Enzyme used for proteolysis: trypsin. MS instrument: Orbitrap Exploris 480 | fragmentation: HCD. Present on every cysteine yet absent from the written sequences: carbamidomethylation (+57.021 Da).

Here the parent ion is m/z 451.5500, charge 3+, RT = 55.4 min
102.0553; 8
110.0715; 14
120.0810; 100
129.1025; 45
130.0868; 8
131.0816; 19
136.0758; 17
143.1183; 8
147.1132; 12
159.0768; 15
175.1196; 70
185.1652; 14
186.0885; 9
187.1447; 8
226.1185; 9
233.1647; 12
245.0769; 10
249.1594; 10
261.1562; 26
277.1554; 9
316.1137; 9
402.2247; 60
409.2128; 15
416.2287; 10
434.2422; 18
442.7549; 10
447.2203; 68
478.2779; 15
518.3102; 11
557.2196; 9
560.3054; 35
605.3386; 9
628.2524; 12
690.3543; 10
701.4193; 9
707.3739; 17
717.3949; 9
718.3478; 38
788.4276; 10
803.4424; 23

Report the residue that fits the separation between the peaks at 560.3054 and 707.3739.
Gap of 147.0685 observed, consistent with residue mass 147.0684 for phenylalanine (F).

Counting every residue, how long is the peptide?
The peptide is 13 residues long.

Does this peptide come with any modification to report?
No, nothing to report.

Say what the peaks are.
y1 +K (147.1132) | y2 +N (261.1562) | y2^2 (131.0816) | y4 +GE (447.2203) | y5 +I (560.3054) | y6 +F (707.3739) | b2 +SA (159.0768) | y1-18 (129.1025) | y1-17 (130.0868) | y6-17 (690.3543) | b6-18 (557.2196) | b7-18 (628.2524) | internal-DE (245.0769) | internal-ADE (316.1137) | imm E (102.0553) | imm F (120.0810)

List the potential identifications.
SADEATAFIGENK
Assignment confidence: 0.99

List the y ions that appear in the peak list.
y1, y2, y4, y5 and y6.

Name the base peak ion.
The signal at m/z 120.0810 corresponds to imm F, namely the immonium ion of phenylalanine.

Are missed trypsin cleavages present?
Zero.